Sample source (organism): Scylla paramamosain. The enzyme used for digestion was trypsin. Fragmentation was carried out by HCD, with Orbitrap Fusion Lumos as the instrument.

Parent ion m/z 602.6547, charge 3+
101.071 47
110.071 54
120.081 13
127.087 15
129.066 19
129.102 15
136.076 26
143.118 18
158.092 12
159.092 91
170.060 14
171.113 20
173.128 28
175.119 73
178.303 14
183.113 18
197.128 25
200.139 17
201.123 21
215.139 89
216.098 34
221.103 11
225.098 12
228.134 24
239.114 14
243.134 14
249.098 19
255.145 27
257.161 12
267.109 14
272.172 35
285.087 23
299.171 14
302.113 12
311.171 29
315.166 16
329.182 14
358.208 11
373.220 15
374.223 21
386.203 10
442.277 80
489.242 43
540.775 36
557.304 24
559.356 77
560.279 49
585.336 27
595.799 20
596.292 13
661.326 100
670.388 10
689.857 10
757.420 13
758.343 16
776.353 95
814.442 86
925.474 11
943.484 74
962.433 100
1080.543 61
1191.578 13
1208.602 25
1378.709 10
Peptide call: LSQVAVQHEGSLDAVPR
Assignment confidence: 0.99
Molecular formula: C77H128N24O26
Precursor mass error: -0.5 ppm
Matched intensity: 56%
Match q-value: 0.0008
Protein match: glutathione transferase (O3P69_008635, A0AAW0SL11)
Residues: 178-194
Residues whose order the peaks leave open: L1-S2, A5-V6, A14-V15
Peak annotations: 175.12 = y1 +R | 272.17 = y2 +P | 442.28 = y4 +AV | 557.30 = y5 +D | 670.39 = y6 +L | 757.42 = y7 +S | 814.44 = y8 +G | 943.48 = y9 +E | 1080.54 = y10 +H | 540.78 = y10²⁺ | 1208.60 = y11 +Q | 1378.71 = y13 +AV | 689.86 = y13²⁺ | 201.12 = b2 +LS | 329.18 = b3 +Q | 158.09 = y1-NH3 | 255.15 = y2-NH3 | 925.47 = y9-H2O | 1191.58 = y11-NH3 | 595.80 = y11-H2O²⁺ | 596.29 = y11-NH3²⁺ | 183.11 = b2-H2O | 311.17 = b3-H2O | 560.28 = b11-NH3²⁺ | 173.13 = a2 | 143.12 = int(VA-CO) | 171.11 = int(VA) | 197.13 = int(VP) | 200.14 = int(QV-CO) | 216.10 = int(SQ) | 228.13 = int(QV) | 239.11 = int(HE-CO) | 249.10 = int(HE-H2O) | 267.11 = int(HE) | 299.17 = int(QVA) | 315.17 = int(SQV) | 386.20 = int(SQVA) | 101.07 = immonium Q | 110.07 = immonium H